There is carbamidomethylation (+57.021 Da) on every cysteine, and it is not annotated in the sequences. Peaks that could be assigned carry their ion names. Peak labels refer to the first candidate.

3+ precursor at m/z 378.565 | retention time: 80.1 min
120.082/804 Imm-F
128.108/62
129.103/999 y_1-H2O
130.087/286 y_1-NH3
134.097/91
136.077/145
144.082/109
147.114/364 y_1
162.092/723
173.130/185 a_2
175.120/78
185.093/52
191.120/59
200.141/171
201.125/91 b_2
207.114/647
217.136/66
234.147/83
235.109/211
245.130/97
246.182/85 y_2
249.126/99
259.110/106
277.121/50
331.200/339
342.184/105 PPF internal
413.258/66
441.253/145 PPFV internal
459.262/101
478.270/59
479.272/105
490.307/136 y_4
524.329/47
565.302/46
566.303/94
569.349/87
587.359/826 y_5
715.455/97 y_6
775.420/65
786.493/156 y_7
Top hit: ISFAKPPFVK, probability 0.99
Calculated monoisotopic mass: 1132.6645 Da
Explained intensity: 53%
Backbone bonds with an ion: 7 of 9
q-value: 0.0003
Observed mass: 1132.673 Da

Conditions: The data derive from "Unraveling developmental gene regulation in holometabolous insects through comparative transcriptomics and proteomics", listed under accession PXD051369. The biological source of the sample is Bombyx mori. Recorded for this sample: material: whole animal; time: egg, freshly laid (white); stage: egg. For digestion, trypsin was used. Note that the data were acquired on Orbitrap Exploris 480 with HCD fragmentation.